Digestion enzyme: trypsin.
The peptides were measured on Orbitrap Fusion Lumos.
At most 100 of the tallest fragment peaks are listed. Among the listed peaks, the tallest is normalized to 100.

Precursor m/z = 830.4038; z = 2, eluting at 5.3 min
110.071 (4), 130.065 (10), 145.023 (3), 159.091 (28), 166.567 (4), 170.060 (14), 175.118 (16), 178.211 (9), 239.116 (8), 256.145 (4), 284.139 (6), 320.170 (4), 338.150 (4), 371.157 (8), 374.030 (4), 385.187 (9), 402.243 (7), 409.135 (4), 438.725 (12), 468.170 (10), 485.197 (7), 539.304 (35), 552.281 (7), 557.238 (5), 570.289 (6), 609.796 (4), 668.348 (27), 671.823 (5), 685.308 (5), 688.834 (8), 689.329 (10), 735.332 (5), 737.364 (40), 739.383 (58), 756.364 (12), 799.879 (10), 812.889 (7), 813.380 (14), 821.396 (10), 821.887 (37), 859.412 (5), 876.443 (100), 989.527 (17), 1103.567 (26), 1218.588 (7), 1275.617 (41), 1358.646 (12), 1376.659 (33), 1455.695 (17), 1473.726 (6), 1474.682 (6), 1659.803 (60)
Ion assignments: y1 +R = 175.118; y3 +QV = 402.243; y4 +H = 539.304; y5 +E = 668.348; y6 +A = 739.383; y7 +H = 876.443; y7(2+) = 438.725; y8 +I = 989.527; y9 +N = 1103.567; y9(2+) = 552.281; y10 +D = 1218.588; y10(2+) = 609.796; y11 +G = 1275.617; y12 +T = 1376.659; y12(2+) = 688.834; y13 +P = 1473.726; y13(2+) = 737.364; b2 +WP = 284.139; b3 +T = 385.187; b5 +GD = 557.238; y7-NH3 = 859.412; y12-H2O = 1358.646; y13-H2O = 1455.695; b12-NH3(2+) = 685.308; a2 = 256.145; prec-H2O(2+) = 821.396; prec-NH3(2+) = 821.887; prec = 1659.803; int PTGD = 371.157; int PTGDN = 485.197; Imm-H = 110.071; Imm-W = 159.091; y12(2+) 13C = 689.329
Peptide candidates:
#1 WPTGDNIHAEHQVR - firm, 99%
Modifications: none
Chemical formula: C72H106N24O22
Calculated monoisotopic mass: 1658.7914 Da
Bond coverage: 12 of 13
Measured neutral mass: 1658.793 Da
Residues the ladder does not order: Q12-V13